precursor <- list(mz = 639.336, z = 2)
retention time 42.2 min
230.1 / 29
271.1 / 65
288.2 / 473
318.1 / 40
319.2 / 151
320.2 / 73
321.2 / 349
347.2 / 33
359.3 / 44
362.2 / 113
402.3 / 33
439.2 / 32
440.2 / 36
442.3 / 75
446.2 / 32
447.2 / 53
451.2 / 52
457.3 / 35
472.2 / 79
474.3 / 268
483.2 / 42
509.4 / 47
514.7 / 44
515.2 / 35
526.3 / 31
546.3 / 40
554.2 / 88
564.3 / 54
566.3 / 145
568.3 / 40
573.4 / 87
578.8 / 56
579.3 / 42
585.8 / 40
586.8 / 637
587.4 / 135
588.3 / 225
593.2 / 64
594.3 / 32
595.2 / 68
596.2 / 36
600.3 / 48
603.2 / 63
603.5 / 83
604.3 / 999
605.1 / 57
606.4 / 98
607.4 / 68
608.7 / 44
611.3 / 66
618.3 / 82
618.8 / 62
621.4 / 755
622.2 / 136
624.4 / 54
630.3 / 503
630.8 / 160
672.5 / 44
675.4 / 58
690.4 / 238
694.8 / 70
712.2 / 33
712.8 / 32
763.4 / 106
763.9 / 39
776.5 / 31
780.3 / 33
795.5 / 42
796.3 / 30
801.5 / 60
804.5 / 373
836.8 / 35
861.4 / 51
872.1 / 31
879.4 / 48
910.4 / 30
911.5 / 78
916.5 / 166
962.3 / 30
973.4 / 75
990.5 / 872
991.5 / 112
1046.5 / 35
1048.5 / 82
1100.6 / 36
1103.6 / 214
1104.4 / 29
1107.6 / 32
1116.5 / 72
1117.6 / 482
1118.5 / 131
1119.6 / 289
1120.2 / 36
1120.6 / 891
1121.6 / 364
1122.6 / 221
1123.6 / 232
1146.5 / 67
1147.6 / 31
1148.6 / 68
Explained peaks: 288.2 -> y2, 474.3 -> y4, 690.4 -> y6, 916.5 -> y8, 362.2 -> b1, 588.3 -> b3, 675.4 -> b4, 804.5 -> b5, 861.4 -> b6, 990.5 -> b7, 1103.6 -> b8, 457.3 -> y4-NH3, 801.5 -> y7-H2O, 776.5 -> a5, 630.3 -> precursor-H2O 2+, 991.5 -> b7 isotope, 1104.4 -> b8 isotope
Best hit: [TMTpro]-GPESEGELR (prob. 99%)
Theoretical neutral mass: 1276.6584 Da
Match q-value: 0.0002
Protein match: Alanine-rich protein (KY5_4511, A0A291QCV3)
Position in protein: 78-86
Taxon: Streptomyces formicae
Measured neutral mass: 1276.657 Da

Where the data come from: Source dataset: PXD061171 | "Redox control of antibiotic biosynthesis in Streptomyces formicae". Derived from Streptomyces formicae. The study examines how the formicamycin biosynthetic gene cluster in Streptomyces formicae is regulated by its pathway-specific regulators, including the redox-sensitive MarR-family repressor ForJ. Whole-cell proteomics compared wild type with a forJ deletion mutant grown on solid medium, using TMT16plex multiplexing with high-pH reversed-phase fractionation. Recorded for this sample: material: whole-cell biomass; medium: SFM agar; time: 5 days growth. The digesting enzyme was trypsin. Acquisition: CID on Orbitrap Eclipse. Fragment masses are of low resolution, good to about 0.5 m/z.